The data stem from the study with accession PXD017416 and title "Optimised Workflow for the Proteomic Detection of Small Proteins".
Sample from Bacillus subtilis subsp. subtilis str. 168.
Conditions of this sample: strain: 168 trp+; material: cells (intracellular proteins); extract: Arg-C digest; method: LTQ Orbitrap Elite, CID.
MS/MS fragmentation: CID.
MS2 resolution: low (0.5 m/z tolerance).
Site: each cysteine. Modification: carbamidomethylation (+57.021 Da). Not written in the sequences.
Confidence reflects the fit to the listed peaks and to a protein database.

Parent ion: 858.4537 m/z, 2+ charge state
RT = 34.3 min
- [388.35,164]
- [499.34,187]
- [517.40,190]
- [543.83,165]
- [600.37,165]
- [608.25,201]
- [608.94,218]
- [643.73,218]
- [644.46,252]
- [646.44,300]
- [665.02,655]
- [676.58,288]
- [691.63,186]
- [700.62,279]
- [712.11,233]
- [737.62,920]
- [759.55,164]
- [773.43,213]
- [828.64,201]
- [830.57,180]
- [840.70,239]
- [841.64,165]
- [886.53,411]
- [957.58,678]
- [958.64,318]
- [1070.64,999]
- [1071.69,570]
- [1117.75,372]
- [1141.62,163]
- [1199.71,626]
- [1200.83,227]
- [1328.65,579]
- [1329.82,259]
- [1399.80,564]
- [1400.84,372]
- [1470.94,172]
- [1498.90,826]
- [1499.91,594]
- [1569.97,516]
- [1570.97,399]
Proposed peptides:
1. LENMRELAIEEAVAK, 99%
Modifications: none
Calculated monoisotopic mass: 1714.8924 Da
Precursor error: +0.3 ppm
Bonds covered: 11 of 14
Protein match: Uncharacterized protein YpbS (ypbS, P54160)
Organism: Bacillus subtilis
Precursor neutral mass: 1714.893 Da
Matched peaks: 388.35 y4, 517.40 y5, 646.44 y6, 759.55 y7, 830.57 y8, 737.62 y13^2+, 644.46 b5, 773.43 b6, 886.53 b7, 957.58 b8, 1070.64 b9, 1199.71 b10, 600.37 b10^2+, 1328.65 b11, 665.02 b11^2+, 1399.80 b12, 700.62 b12^2+, 1498.90 b13, 1569.97 b14, 499.34 y5-H2O, 958.64 b8 M+1, 1071.69 b9 M+1, 1200.83 b10 M+1, 1329.82 b11 M+1, 1400.84 b12 M+1, 1499.91 b13 M+1, 1570.97 b14 M+1